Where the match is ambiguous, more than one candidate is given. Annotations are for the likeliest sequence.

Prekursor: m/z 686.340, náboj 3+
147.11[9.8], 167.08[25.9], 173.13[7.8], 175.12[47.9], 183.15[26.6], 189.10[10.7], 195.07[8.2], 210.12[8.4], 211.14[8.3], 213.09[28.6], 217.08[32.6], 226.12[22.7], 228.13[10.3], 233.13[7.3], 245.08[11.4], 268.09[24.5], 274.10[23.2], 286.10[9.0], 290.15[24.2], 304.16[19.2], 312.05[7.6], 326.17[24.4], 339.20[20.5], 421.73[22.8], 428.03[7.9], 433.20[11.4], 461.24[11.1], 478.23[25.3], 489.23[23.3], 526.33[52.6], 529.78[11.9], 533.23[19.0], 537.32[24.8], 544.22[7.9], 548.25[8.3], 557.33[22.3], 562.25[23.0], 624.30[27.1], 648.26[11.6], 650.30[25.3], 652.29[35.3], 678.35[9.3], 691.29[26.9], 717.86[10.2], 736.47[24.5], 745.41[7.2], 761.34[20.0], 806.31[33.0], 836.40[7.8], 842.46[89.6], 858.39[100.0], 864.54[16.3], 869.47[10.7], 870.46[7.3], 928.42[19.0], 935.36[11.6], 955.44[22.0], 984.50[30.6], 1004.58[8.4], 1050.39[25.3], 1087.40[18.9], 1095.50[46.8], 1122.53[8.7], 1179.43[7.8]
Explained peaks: 858.39 [y7] | 526.33 [b5] | 175.12 [y1] | 1095.50 [y10-H3PO4] | 478.23 [y8 2+] | 736.47 [b7] | 326.17 [internal-PLD] | 290.15 [y2] | 955.44 [y8] | 339.20 [b3-NH3] | 761.34 [y6] | 533.23 [y4] | 648.26 [y5] | 1004.58 [b10-H3PO4] | 548.25 [y10-H3PO4 2+] | 211.14 [b2-NH3]
Hits: {"KVQVAPLQAS(ph)PPLDQDDR": "99%"}
Modified residues: phosphorylation on S10
Elemental formula: C85H142N25O32P
Monoisotopic mass: 2055.9990 Da
Share of listed intensity explained: 34%
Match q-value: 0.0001
From protein: Tight junction protein 2 (TJP2, A0A1D5QPT5)
Position in protein: 152-169
Species: Macaca mulatta
Likely co-fragmented peptide: YPDLYPQEDEDEEEER (3+), giving 304.16 [y2] | 433.20 [y3] | 489.23 [b4] | 562.25 [y4] | 652.29 [b5] | 691.29 [y5] | 806.31 [y6] | 935.36 [y7] | 1179.43 [y9]

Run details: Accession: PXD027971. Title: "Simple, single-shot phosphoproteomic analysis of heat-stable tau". The study's record names Macaca mulatta and Rattus norvegicus. The study develops an antibody-free, single-shot LC-MS/MS method to profile phosphorylation across the whole heat-stable tau protein, first in young versus aged rat frontal cortex and then in rhesus macaque prefrontal cortex. Macaques of different ages, young (<18 years) and aged (>18 years), including an aged animal with known low tau phosphorylation, were analysed. Each sample was run as total lysate and after TiO2 phosphopeptide enrichment, using either DTT or TCEP reduction. Sample conditions: material: dorsolateral prefrontal cortex; time: 7 years of age; age group: young; extract: heat-stable fraction, TiO2 phosphopeptide enrichment. Protease for the digest: trypsin. The data come from Q Exactive.